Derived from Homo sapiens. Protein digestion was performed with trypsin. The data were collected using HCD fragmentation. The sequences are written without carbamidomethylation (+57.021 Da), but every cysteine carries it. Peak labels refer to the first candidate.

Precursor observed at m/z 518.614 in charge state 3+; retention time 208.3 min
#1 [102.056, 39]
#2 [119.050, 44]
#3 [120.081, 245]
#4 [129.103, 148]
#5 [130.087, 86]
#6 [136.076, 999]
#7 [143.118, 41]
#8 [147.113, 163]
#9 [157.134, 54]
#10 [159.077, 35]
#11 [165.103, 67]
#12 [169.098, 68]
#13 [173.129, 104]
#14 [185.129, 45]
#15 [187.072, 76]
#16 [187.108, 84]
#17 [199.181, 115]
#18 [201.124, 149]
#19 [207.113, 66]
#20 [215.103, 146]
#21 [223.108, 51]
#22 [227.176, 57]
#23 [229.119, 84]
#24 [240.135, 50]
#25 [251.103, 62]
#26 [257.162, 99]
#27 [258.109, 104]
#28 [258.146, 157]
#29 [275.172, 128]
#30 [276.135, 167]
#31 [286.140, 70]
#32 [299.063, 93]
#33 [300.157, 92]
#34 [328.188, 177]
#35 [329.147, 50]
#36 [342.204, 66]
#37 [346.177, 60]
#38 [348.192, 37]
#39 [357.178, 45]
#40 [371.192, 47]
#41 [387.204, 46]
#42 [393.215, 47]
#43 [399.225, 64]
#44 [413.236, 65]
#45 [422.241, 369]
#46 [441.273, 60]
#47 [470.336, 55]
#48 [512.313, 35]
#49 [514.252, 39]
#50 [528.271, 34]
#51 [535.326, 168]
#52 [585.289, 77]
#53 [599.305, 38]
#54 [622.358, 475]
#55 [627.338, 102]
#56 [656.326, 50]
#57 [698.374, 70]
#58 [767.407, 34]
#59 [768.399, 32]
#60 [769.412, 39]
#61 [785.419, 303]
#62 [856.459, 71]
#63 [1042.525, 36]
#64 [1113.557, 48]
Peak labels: y1 +K = 147.113; y2 +Q = 275.172; y3 +F = 422.241; y4 +I = 535.326; y5 +S = 622.358; y6 +Y = 785.419; y6^2+ = 393.215; y7 +A = 856.459; y9 +DA = 1042.525; y10 +A = 1113.557; b2 +VD = 215.103; b3 +I = 328.188; b4 +I = 441.273; b5 +A = 512.313; b6 +D = 627.338; b7 +A = 698.374; b8 +A = 769.412; y1-H2O = 129.103; y1-NH3 = 130.087; y2-H2O = 257.162; y2-NH3 = 258.146; y6-H2O = 767.407; y6-NH3 = 768.399; a2 = 187.108; int. IA-CO = 157.134; int. AD-CO = 159.077; int. SI-CO = 173.129; int. IA = 185.129; int. AD = 187.072; int. II-CO = 199.181; int. SI = 201.124; int. YS-CO = 223.108; int. II = 227.176; int. DI = 229.119; int. YS = 251.103; int. ADA = 258.109; int. FQ = 276.135; int. IAD = 300.157; int. ADAA = 329.147; int. DII = 342.204; int. SIF = 348.192; int. IADA = 371.192; immonium F = 120.081; immonium Y = 136.076
Hits:
1) VDIIADAAYSIFQK - 0.99
Modifications: none
Formula: C72H112N16O22
Share of listed intensity explained: 84%
Bonds covered: 12 of 13
From protein: Hydroxysteroid dehydrogenase-like protein 2 (HSDL2, Q6YN16)
Taxon: Homo sapiens
Measured neutral mass: 1552.820 Da